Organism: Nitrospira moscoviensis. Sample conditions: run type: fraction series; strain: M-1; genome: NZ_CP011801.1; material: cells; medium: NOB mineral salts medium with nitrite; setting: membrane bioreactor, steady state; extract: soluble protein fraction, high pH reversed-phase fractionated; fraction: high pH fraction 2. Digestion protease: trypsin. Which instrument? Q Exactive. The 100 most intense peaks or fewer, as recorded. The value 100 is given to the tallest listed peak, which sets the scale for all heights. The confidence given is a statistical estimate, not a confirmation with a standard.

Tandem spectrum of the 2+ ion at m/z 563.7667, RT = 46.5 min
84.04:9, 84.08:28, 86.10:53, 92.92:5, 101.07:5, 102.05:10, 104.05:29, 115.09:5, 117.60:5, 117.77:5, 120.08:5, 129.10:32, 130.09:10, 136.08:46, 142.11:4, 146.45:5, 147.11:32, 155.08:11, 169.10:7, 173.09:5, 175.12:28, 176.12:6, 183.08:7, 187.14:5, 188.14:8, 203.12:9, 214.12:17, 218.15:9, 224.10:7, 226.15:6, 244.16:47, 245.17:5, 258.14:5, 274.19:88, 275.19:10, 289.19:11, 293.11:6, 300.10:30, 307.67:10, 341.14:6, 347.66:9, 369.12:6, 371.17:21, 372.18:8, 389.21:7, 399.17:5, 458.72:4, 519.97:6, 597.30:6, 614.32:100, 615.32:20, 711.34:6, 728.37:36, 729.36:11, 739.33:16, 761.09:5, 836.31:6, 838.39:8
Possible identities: {"(pyro)-QGMVNPQDVR": "confident"}
Chemical formula: C46H75N15O16S
Bonds covered: 6 of 9
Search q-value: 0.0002
Observed mass: 1125.519 Da
Order not shown by the fragments: Q1-M3, P6-Q7
Fragment annotation:
84.04  a1
101.07  immonium Q
104.05  immonium M
175.12  y1
176.12  y1 13C
214.12  internal VN
274.19  y2
275.19  y2 13C
300.10  b3
307.67  y5++
341.14  internal PQD
371.17  a4
372.18  y3-NH3
389.21  y3
399.17  b4
597.30  y5-NH3
614.32  y5
615.32  y5 13C
711.34  y6-NH3
728.37  y6
836.31  b8-NH3